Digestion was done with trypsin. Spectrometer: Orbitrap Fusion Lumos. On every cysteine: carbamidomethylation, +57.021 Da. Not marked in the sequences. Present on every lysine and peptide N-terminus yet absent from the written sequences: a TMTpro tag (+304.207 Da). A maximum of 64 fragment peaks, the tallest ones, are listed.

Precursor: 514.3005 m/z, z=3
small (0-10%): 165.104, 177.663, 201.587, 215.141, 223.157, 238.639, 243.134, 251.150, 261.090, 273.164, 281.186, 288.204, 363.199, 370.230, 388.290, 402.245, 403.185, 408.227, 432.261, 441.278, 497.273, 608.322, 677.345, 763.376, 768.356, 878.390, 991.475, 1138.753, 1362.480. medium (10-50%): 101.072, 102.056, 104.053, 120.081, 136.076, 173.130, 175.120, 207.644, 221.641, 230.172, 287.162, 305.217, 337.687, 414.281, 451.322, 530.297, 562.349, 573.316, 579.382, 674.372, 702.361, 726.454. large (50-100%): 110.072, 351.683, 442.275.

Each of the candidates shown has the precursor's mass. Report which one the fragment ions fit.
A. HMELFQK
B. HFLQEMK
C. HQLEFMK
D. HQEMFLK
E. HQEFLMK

A, namely HMELFQK. Matched b and y fragment ions: 10 for A, 3 for B, 3 for C, 3 for D and 3 for E.

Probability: 99%
Assignments:
y1 +K 451.322
y2 +Q 579.382
y3 +F 726.454
b1 +H 442.275
b1 2+ 221.641
b2 +M 573.316
b2 2+ 287.162
b3 +E 702.361
b3 2+ 351.683
b4 2+ +L 408.227
y2-NH3 562.349
a1 414.281
int. EL-CO 215.141
int. EL 243.134
int. ME 261.090
immonium Q 101.072
immonium E 102.056
immonium M 104.053
immonium H 110.072
immonium F 120.081
intact tag 305.217